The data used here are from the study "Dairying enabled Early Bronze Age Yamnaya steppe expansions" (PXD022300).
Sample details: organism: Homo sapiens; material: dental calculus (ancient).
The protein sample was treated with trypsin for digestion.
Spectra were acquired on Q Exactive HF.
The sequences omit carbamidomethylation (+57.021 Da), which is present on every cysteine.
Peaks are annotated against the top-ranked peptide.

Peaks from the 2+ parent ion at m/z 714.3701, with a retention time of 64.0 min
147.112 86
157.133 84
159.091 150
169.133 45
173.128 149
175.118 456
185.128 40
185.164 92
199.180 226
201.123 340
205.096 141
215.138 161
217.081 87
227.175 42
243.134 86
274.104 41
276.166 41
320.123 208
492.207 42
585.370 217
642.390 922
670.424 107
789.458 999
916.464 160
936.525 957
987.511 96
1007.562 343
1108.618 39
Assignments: 175.118 [y1 +R], 276.166 [y2 +T], 585.370 [y5 +PVL], 642.390 [y6 +G], 789.458 [y7 +F], 936.525 [y8 +F], 1007.562 [y9 +A], 1108.618 [y10 +T], 205.096 [b2 +FG], 320.123 [b3 +D], 492.207 [b5 +TA], 215.138 [int LT], 217.081 [int DT], 274.104 [int GDT]
Proposed sequence: FGDTAFFGPVLTR [very high, 99%]
Mods: none | Chemical formula: C68H98N16O18 | Mass error: +0.8 ppm | Cleavages seen: 9 of 12 | Precursor neutral mass: 1426.726 Da | Residues the ladder does not order: F1-G2, P9-L11